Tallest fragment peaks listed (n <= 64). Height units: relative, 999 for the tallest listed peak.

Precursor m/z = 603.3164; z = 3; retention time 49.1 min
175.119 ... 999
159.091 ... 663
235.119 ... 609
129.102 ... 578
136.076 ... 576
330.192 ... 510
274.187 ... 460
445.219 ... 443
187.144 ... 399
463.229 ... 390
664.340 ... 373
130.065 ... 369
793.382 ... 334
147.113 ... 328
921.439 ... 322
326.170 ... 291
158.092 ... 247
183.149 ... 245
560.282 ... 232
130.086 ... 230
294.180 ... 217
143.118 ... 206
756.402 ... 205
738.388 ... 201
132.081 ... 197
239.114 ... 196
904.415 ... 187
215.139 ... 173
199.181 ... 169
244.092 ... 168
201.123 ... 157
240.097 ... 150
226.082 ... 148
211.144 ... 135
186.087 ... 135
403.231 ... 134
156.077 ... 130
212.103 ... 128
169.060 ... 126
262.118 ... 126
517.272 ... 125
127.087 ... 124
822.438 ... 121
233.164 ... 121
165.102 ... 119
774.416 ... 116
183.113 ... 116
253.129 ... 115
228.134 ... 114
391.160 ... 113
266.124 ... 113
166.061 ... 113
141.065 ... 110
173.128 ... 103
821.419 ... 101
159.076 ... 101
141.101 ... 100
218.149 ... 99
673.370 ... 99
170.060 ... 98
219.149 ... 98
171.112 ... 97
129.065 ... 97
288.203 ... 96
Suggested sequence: HPLDPLTIQEFNEVR [99%]
Chemical formula: C81H126N22O25
Theoretical neutral mass: 1806.9264 Da
Precursor error: +0.5 ppm
Intensity explained: 43%
Measured neutral mass: 1806.927 Da
Order not shown by the fragments: H1-P2, L3-D4
Fragment ions:
y_1-NH3+	158.092
y_1+	175.119
b_2+	235.119
y_2+	274.187
int. PLD	326.170
b_3-H2O+	330.192
int. EFN	391.160
y_3+	403.231
b_4-H2O+	445.219
b_4+	463.229
y_4+	517.272
b_5+	560.282
y_5+	664.340
b_6+	673.370
b_7-H2O+	756.402
b_7+	774.416
y_6+	793.382
y_7-NH3+	904.415
y_7+	921.439

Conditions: Protease: trypsin. How were the ions fragmented? By HCD.